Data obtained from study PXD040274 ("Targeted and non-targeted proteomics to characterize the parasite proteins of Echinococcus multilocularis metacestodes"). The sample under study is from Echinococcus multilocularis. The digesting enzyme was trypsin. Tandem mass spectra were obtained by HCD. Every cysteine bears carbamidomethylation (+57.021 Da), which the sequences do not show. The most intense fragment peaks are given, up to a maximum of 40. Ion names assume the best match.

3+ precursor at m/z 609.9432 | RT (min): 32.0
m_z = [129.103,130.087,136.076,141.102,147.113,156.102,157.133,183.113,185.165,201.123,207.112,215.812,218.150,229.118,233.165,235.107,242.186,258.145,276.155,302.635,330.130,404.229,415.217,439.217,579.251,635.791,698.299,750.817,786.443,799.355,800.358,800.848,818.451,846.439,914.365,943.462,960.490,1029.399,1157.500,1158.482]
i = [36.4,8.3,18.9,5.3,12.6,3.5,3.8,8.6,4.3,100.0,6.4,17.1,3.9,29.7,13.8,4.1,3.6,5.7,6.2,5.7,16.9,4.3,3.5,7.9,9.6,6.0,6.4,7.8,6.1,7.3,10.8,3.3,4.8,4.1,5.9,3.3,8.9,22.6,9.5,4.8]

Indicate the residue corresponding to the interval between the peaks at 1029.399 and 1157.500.
The gap comes to 128.101. The residue that fits is lysine (K), residue mass 128.095.

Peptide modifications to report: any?
Negative.

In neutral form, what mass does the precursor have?
With 1.00728 as the proton mass, (m/z − 1.00728) × 3 = 1826.808 Da.

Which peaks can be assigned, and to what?
m/z 147.113: y1 +K
m/z 276.155: y2 +E
m/z 439.217: y3 +Y
m/z 698.299: y6 +SGD
m/z 799.355: y7 +T
m/z 914.365: y8 +D
m/z 1029.399: y9 +D
m/z 1157.500: y10 +K
m/z 579.251: y10++
m/z 635.791: y11++ +I
m/z 750.817: y13++ +DD
m/z 800.358: y14++ +V
m/z 229.118: b2 +DL
m/z 129.103: y1-H2O
m/z 130.087: y1-NH3
m/z 258.145: y2-H2O
m/z 201.123: a2
m/z 242.186: internal-IK
m/z 330.130: internal-VDD
m/z 136.076: immonium Y

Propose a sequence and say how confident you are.
DLVDDIKDDTSGDYEK, probability 0.99

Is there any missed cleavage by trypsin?
The count is 1, after K7.

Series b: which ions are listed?
b2.

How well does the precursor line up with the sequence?
Computed m/z 609.9425, giving +1.1 ppm error.

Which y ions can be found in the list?
y1, y2, y3, y6, y7, y8, y9, y10, y11, y13 and y14.